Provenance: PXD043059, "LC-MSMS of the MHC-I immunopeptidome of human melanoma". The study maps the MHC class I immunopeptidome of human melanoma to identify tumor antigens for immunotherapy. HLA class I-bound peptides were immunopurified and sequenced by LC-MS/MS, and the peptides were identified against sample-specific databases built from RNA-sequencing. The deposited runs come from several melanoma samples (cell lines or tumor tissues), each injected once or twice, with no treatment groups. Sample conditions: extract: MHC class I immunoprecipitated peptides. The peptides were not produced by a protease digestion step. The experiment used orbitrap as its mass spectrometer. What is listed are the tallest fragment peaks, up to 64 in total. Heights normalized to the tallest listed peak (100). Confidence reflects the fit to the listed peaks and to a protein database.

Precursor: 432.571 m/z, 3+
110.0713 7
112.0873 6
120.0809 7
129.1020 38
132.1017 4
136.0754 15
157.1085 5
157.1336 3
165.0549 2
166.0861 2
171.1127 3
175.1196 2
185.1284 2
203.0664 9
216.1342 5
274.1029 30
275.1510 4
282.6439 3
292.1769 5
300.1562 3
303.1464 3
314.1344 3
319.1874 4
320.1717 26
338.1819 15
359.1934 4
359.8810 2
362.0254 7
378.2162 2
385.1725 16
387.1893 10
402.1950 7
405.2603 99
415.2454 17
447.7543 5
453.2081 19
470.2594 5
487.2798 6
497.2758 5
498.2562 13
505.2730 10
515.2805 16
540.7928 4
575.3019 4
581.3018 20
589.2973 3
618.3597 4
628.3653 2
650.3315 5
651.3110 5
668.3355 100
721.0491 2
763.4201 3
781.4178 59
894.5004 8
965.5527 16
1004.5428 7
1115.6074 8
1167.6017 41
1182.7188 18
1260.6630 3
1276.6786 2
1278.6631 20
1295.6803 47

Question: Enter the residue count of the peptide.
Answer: 11 amino acid residues.

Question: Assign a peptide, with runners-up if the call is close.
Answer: KSDALLSKDRY (0.99)

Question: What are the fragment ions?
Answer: y5 = 668.3355 | y6 = 781.4178 | y10 = 1167.6017 | int SDA = 274.1029 | y2-18 = 320.1717 | y4 = 581.3018 | y3 = 453.2081 | b4-17 = 385.1725 | b5 = 515.2805 | imm Y = 136.0754 | y2 = 338.1819 | b5-17 = 498.2562 | int SDAL = 387.1893 | int SD = 203.0664 | y7 = 894.5004 | b4 = 402.1950 | imm R-17 = 112.0873 | y5-17 = 651.3110 | y7^2 = 447.7543 | b5-18 = 497.2758 | y5-18 = 650.3315 | b2 = 216.1342 | y9^2 = 540.7928 | y10-18^2 = 575.3019 | y4-17^2 = 282.6439 | int DAL = 300.1562 | int AL-28 = 157.1336 | b3-17 = 314.1344 | int AL = 185.1284 | b6 = 628.3653 | b3^2 = 166.0861

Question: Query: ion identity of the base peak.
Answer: m/z 668.3355: y5, the last 5 residues (SKDRY), charge 1+.